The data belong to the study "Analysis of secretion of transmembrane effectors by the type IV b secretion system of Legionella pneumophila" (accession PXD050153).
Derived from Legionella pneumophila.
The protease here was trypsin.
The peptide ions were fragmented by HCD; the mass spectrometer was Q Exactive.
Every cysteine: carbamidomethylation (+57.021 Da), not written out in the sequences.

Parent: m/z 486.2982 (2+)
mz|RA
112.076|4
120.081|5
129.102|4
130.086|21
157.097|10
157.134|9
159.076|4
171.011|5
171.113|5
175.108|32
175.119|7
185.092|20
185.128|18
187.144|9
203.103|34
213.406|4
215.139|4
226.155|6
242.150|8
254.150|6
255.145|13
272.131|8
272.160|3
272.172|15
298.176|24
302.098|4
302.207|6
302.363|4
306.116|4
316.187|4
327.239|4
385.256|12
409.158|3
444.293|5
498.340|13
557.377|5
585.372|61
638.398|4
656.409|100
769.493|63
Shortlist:
- TTIASLLPR, very high, 99%
Modified residues: none; Elemental formula: C43H78N12O13; Precursor mass error: +0.7 ppm; Bond coverage: 7 of 8; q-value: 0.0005; From protein: ATP-dependent lipid A-core flippase (msbA, Q5ZUH9); Residues: 382-390; Precursor neutral mass: 970.582 Da
Labelled peaks:
- 157.134: int IA-CO
- 159.076: int AS
- 175.108: a2
- 175.119: y1
- 185.092: b2-H2O
- 185.128: int IA
- 187.144: int TI-CO
- 203.103: b2
- 215.139: int TI
- 254.150: int IAS-H2O
- 255.145: y2-NH3
- 272.160: int IAS
- 272.172: y2
- 298.176: b3-H2O
- 316.187: b3
- 385.256: y3
- 498.340: y4
- 585.372: y5
- 638.398: y6-H2O
- 656.409: y6
- 769.493: y7